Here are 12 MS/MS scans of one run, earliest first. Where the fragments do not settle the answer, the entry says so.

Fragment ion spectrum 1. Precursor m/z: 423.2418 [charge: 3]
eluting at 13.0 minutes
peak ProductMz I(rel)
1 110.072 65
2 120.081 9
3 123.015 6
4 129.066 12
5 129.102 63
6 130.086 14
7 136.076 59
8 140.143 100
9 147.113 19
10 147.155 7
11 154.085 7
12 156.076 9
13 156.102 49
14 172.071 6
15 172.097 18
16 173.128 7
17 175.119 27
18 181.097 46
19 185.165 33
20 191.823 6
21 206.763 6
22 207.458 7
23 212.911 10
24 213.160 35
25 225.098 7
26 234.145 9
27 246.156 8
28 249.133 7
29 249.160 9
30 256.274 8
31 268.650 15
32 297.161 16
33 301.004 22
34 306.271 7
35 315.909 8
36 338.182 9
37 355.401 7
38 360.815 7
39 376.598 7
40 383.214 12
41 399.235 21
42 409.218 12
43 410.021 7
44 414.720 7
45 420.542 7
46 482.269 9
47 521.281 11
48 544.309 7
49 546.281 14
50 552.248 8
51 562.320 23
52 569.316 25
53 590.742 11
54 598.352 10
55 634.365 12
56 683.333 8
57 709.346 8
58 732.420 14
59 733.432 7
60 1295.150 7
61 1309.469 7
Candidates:
* RLEHGIGK(+72.02)ASK: 85%
Modifications: lactylation on K8; Calculated monoisotopic mass: 1266.7044 Da; Error: -0.7 ppm; Backbone bonds with an ion: 7 of 10; Source protein: Uncharacterized protein LOC127750284 (LOC127750284, A0A9C6X1K6); Observed mass: 1266.704 Da; Residues the ladder does not order: R1-E3, G7-K8
Fragment ions: 110.072 is imm. H, 129.102 is y1-H2O, 130.086 is y1-NH3, 147.113 is y1, 234.145 is y2, 268.650 is b4²⁺, 297.161 is b5²⁺, 399.235 is b3, 482.269 is b8²⁺, 544.309 is y5-H2O, 562.320 is y5, 732.420 is y7

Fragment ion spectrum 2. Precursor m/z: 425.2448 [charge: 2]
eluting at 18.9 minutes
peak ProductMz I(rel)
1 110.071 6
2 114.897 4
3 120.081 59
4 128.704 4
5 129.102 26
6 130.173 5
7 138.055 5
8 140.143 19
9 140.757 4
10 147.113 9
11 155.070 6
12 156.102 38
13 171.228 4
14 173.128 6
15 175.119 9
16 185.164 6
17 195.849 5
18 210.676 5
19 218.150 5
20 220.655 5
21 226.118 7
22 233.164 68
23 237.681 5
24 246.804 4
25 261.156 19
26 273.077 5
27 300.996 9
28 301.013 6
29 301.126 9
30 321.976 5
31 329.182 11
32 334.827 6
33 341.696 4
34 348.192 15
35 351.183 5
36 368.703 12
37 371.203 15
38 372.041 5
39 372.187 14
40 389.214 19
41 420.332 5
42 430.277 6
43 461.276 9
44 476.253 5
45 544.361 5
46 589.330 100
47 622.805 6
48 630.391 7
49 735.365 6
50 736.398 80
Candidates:
* LFAGNK(+72.02)K: 80%
Observed mass: 848.475 Da
Fragment ions: 120.081 is imm. F, 129.102 is y1-H2O, 147.113 is y1, 233.164 is a2, 261.156 is b2, 368.703 is y6²⁺, 371.203 is b4-H2O, 372.187 is int(GNK(+72.02)), 389.214 is b4, 461.276 is y3, 589.330 is y5, 736.398 is y6

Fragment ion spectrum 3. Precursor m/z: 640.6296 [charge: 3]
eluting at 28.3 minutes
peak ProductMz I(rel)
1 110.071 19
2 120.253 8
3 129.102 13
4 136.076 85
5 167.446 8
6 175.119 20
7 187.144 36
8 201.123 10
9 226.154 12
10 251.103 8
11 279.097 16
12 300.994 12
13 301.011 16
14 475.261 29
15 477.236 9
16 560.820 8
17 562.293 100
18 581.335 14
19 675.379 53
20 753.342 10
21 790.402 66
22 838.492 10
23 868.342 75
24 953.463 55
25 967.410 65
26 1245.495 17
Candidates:
* GEHTEAEGGVYDISNK(+58.01)R: 40%
Observed mass: 1918.867 Da
Fragment ions: 110.071 is imm. H, 136.076 is imm. Y, 175.119 is y1, 201.123 is int(IS), 251.103 is int(YD-CO), 279.097 is int(YD), 475.261 is y3, 477.236 is y7²⁺, 562.293 is y4, 675.379 is y5, 790.402 is y6, 868.342 is b9, 953.463 is y7, 967.410 is b10, 1245.495 is b12

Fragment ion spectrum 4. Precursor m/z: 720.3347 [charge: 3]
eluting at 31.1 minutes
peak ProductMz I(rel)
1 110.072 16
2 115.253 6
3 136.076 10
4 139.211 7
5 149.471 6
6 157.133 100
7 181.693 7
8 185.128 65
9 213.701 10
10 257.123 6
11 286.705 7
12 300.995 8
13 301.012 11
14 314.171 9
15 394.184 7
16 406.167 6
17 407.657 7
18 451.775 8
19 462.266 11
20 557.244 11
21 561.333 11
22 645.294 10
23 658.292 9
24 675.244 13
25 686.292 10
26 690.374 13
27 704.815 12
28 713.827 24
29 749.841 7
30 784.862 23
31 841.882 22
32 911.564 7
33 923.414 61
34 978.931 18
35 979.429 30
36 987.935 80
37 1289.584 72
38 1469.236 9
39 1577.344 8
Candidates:
* ALEYNAAHPEEDEEVSK(+72.02)R: 75%
Observed mass: 2157.982 Da
Fragment ions: 110.072 is imm. H, 136.076 is imm. Y, 157.133 is a2, 185.128 is b2, 257.123 is int(NAA), 314.171 is b3, 394.184 is int(NAAH), 462.266 is y3, 561.333 is y4, 645.294 is y10²⁺, 690.374 is y5, 704.815 is y11-H2O²⁺, 713.827 is y11²⁺, 784.862 is y13²⁺, 841.882 is y14²⁺, 923.414 is y15²⁺, 978.931 is y16-H2O²⁺, 979.429 is y16-NH3²⁺, 987.935 is y16²⁺, 1289.584 is y10

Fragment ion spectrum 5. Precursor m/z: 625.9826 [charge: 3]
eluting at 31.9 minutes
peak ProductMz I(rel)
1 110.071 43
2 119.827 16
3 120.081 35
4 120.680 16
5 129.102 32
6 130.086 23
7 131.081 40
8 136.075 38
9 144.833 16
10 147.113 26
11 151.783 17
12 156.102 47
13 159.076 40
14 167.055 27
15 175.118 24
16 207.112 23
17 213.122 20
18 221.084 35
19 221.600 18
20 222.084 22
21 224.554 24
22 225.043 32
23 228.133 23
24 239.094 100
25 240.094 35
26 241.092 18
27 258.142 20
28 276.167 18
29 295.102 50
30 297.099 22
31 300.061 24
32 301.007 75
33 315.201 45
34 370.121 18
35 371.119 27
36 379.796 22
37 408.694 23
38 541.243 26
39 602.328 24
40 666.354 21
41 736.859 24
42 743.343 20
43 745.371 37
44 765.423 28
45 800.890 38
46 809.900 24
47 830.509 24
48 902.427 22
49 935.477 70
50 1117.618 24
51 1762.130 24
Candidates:
* SAVQNGDSHK(+86.04)VQVYTR selected as M+1: 85%
Modifications: hydroxyisobutyrylation on K10; Calculated monoisotopic mass: 1873.9282 Da; Backbone bonds with an ion: 8 of 15; Observed mass: 1874.926 Da (M+1 peak); Residues the ladder does not order: S1-A2, N5-D7, S8-K10, Q12-Y14
Fragment ions: 110.071 is imm. H, 131.081 is a2, 136.075 is imm. Y, 159.076 is b2, 175.118 is y1, 258.142 is b3, 276.167 is y2, 602.328 is y9²⁺, 666.354 is y5, 736.859 is y12-NH3²⁺, 745.371 is y12²⁺, 765.423 is y6, 800.890 is y13-NH3²⁺

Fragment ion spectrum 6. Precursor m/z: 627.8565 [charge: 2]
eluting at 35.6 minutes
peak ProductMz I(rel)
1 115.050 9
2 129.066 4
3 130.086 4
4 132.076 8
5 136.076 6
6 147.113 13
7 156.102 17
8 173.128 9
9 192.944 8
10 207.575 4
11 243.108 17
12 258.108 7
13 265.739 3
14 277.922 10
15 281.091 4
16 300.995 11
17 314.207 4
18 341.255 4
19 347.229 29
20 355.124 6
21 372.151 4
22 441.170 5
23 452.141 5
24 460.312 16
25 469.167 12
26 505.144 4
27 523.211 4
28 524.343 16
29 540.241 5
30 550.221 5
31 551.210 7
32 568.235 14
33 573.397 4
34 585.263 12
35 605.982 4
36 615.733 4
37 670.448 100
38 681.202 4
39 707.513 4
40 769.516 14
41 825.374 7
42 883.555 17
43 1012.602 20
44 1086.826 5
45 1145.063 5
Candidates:
* GGQENVPILK(+72.02)K: 90%
Modifications: lactylation on K10; Calculated monoisotopic mass: 1253.6980 Da; Error: +0.4 ppm; Backbone bonds with an ion: 9 of 10; Observed mass: 1253.698 Da; Residues the ladder does not order: none
Fragment ions: 115.050 is b2, 130.086 is y1-NH3, 147.113 is y1, 243.108 is b3, 258.108 is int(QE), 314.207 is int(LK(+72.02)), 347.229 is y2, 355.124 is b4-NH3, 372.151 is b4, 460.312 is y3, 469.167 is b5-NH3, 524.343 is int(PILK(+72.02)), 568.235 is b6-NH3, 573.397 is y4, 585.263 is b6, 670.448 is y5, 769.516 is y6, 883.555 is y7, 1012.602 is y8

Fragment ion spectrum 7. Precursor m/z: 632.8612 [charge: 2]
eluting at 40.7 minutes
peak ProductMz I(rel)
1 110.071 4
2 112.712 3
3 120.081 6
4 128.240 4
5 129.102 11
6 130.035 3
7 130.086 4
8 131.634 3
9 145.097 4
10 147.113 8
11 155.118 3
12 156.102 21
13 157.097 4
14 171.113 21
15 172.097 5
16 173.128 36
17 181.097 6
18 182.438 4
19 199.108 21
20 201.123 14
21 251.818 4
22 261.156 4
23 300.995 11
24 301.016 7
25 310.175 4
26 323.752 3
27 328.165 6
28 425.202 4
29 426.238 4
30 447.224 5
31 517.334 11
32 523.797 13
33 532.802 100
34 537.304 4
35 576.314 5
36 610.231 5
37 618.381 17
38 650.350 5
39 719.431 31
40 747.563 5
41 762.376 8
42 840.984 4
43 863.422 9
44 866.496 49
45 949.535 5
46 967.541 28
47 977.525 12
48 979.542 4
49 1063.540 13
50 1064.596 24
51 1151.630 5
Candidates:
* LSPTFTTGK(+72.02)IK: 85%
Modifications: lactylation on K9; Calculated monoisotopic mass: 1263.7075 Da; Error: +0.3 ppm; Backbone bonds with an ion: 8 of 10; Observed mass: 1263.708 Da; Residues the ladder does not order: G8-I10
Fragment ions: 120.081 is imm. F, 129.102 is y1-H2O, 130.086 is y1-NH3, 147.113 is y1, 171.113 is int(PT-CO), 173.128 is a2, 181.097 is int(PT-H2O), 199.108 is int(PT), 201.123 is b2, 447.224 is int(PTFT), 517.334 is y4, 523.797 is y9-H2O²⁺, 532.802 is y9²⁺, 576.314 is y10²⁺, 618.381 is y5, 719.431 is y6, 866.496 is y7, 949.535 is y8-H2O, 967.541 is y8, 1064.596 is y9, 1151.630 is y10

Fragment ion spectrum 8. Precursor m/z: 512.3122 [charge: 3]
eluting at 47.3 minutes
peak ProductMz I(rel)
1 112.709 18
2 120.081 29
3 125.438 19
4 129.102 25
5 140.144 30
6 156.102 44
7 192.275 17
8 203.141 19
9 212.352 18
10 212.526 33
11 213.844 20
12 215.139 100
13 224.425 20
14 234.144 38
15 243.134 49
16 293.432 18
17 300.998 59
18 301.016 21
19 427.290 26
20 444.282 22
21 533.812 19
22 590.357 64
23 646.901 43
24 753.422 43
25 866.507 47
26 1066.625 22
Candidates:
* LEILK(+72.02)IHATPISK: 90%
Modifications: lactylation on K5; Calculated monoisotopic mass: 1533.9130 Da; Error: +1.1 ppm; Backbone bonds with an ion: 7 of 12; Source protein: 26S proteasome regulatory subunit 10B (LOC113202027, A0A6J1RSG7); Observed mass: 1533.915 Da; Residues the ladder does not order: L1-E2, H7-T9, P10-I11, S12-K13
Fragment ions: 129.102 is y1-H2O, 215.139 is a2, 234.144 is y2, 243.134 is b2, 427.290 is int(ILK(+72.02)), 444.282 is y4, 533.812 is y9²⁺, 590.357 is y10²⁺, 646.901 is y11²⁺, 753.422 is y7, 866.507 is y8, 1066.625 is y9

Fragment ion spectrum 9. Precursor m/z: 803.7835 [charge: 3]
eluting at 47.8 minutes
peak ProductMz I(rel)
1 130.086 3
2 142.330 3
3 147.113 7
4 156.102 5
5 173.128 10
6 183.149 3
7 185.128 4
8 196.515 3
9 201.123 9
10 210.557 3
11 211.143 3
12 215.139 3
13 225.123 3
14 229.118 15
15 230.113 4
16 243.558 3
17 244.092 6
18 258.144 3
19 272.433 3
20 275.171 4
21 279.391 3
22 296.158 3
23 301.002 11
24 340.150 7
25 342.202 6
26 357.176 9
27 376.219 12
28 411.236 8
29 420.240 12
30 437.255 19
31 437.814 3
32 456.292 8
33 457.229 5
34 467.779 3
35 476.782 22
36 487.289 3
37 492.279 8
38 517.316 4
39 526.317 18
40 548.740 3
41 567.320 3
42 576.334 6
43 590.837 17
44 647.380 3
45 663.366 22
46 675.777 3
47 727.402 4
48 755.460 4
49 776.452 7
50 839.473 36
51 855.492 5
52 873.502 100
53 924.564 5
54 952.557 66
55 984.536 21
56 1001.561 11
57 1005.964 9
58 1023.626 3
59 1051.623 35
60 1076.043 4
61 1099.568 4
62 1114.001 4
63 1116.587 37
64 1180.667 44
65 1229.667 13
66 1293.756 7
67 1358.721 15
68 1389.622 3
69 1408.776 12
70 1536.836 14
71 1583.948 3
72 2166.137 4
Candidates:
* TVVRPAGSALVELDQPLSK(+72.02)TQK: 90%
Modifications: lactylation on K19; Calculated monoisotopic mass: 2408.3275 Da; Error: +0.5 ppm; Backbone bonds with an ion: 15 of 21; Source protein: Circadian locomoter output cycles protein kaput-like (LOC113214214, A0A9C6XWF6); Observed mass: 2408.329 Da; Residues the ladder does not order: T1-V2, V3-R4, P5-A9
Fragment ions: 130.086 is y1-NH3, 147.113 is y1, 173.128 is a2, 183.149 is int(PL-CO), 185.128 is int(AL), 201.123 is b2, 211.143 is int(PL), 229.118 is int(VE), 230.113 is int(TQ), 244.092 is int(DQ), 258.144 is y2-NH3, 275.171 is y2, 342.202 is int(LVE), 357.176 is int(LDQ), 376.219 is y3, 411.236 is b9-H2O²⁺, 420.240 is b9²⁺, 437.255 is y7²⁺, 456.292 is b4, 457.229 is int(VELD), 467.779 is b10-H2O²⁺, 476.782 is b10²⁺, 492.279 is y8-H2O²⁺, 517.316 is b11-H2O²⁺, 526.317 is b11²⁺, 576.334 is y4, 590.837 is b12²⁺, 647.380 is b13²⁺, 663.366 is y5, 727.402 is int(PLSK(+72.02)TQ), 776.452 is y6, 839.473 is b9, 855.492 is y7-H2O, 873.502 is y7, 924.564 is a10, 952.557 is b10, 984.536 is y8-NH3, 1001.561 is y8, 1023.626 is a11, 1051.623 is b11, 1099.568 is y9-NH3, 1116.587 is y9, 1180.667 is b12, 1229.667 is y10, 1293.756 is b13, 1358.721 is y11, 1408.776 is b14, 1536.836 is b15

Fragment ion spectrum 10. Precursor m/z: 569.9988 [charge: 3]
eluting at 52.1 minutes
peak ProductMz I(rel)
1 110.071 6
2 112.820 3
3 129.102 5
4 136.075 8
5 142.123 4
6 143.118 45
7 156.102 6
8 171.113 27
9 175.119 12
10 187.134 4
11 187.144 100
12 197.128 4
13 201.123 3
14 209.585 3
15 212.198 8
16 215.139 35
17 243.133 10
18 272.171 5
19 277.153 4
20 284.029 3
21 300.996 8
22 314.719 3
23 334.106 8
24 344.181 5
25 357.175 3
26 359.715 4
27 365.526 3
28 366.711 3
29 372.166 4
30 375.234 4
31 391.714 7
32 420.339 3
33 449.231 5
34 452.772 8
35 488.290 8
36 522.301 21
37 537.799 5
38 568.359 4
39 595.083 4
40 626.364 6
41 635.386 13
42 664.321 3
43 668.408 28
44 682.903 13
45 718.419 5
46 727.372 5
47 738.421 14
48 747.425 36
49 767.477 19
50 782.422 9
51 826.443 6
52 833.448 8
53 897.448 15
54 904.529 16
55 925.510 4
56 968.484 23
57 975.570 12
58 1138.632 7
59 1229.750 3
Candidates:
* TIELLYAHVVPK(+72.02)PR: 80%
Observed mass: 1706.975 Da
Fragment ions: 110.071 is imm. H, 136.075 is imm. Y, 175.119 is y1, 187.144 is a2, 197.128 is b2-H2O, 215.139 is b2, 243.133 is int(IE), 272.171 is y2, 277.153 is int(LY), 344.181 is b3, 372.166 is int(YAH), 452.772 is y7²⁺, 488.290 is y8²⁺, 626.364 is y10²⁺, 668.408 is y5, 682.903 is y11²⁺, 738.421 is y12-H2O²⁺, 747.425 is y12²⁺, 767.477 is y6, 904.529 is y7, 975.570 is y8, 1138.632 is y9

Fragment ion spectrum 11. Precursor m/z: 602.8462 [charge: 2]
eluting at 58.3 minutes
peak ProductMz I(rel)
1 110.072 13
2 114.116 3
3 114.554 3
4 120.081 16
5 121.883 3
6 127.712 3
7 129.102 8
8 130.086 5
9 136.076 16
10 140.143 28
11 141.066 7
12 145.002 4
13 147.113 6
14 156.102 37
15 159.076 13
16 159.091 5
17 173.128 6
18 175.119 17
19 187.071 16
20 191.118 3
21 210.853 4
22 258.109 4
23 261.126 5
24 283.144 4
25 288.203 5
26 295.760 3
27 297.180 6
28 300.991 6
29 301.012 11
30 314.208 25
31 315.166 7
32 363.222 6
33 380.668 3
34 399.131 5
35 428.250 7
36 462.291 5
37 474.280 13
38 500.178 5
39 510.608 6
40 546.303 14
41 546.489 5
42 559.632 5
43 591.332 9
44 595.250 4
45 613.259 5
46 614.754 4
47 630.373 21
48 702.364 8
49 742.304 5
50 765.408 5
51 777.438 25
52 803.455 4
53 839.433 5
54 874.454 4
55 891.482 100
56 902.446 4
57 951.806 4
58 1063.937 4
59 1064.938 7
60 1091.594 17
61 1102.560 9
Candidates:
* IK(+72.02)NFGVWLR: 90%
Modifications: lactylation on K2; Calculated monoisotopic mass: 1203.6764 Da; Error: +1.2 ppm; Backbone bonds with an ion: 7 of 8; Observed mass: 1203.678 Da; Residues the ladder does not order: G5-V6
Fragment ions: 120.081 is imm. F, 159.091 is imm. W, 175.119 is y1, 288.203 is y2, 297.180 is b2-NH3, 314.208 is b2, 315.166 is int(K(+72.02)N), 428.250 is b3, 474.280 is y3, 546.303 is y8²⁺, 630.373 is y5, 777.438 is y6, 874.454 is y7-NH3, 891.482 is y7, 1091.594 is y8

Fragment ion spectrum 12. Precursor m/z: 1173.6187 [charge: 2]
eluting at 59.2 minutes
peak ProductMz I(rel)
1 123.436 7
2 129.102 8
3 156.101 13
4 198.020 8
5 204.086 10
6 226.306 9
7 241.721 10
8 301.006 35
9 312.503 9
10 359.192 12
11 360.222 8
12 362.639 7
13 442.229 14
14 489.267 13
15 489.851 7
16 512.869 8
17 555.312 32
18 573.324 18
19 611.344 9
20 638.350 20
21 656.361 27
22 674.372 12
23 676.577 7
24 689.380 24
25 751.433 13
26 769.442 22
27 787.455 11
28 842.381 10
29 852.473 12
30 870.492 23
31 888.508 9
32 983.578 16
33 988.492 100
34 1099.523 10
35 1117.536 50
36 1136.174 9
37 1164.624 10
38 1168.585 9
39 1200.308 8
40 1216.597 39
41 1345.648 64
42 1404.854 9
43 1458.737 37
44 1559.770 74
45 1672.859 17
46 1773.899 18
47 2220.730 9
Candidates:
* TLTGK(+72.02)TITLEVEPSDSIENVK: 90%
Modifications: lactylation on K5; Calculated monoisotopic mass: 2345.2214 Da; Error: +0.6 ppm; Backbone bonds with an ion: 11 of 20; Observed mass: 2345.223 Da; Residues the ladder does not order: T1-K5, P13-D15, S16-I17, N19-K21
Fragment ions: 129.102 is y1-H2O, 359.192 is int(TGK(+72.02)), 360.222 is y3, 489.267 is y4, 555.312 is b5-H2O, 573.324 is b5, 656.361 is b6-H2O, 674.372 is b6, 689.380 is y6, 769.442 is b7-H2O, 787.455 is b7, 870.492 is b8-H2O, 888.508 is b8, 983.578 is b9-H2O, 988.492 is y9, 1099.523 is y10-H2O, 1117.536 is y10, 1164.624 is precursor-H2O²⁺, 1216.597 is y11, 1345.648 is y12, 1458.737 is y13, 1559.770 is y14, 1672.859 is y15, 1773.899 is y16

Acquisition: The material is from Frankliniella sp. BIOUG14947-G11. Survey of lysine lactylation across the proteome of the western flower thrips, a vector of plant viruses. Whole thrips proteins were digested and lactylated peptides were enriched with an anti-lactyllysine antibody; there are no experimental groups. The proteins had been digested by trypsin. Precursors were fragmented using HCD; instrument: Q Exactive HF.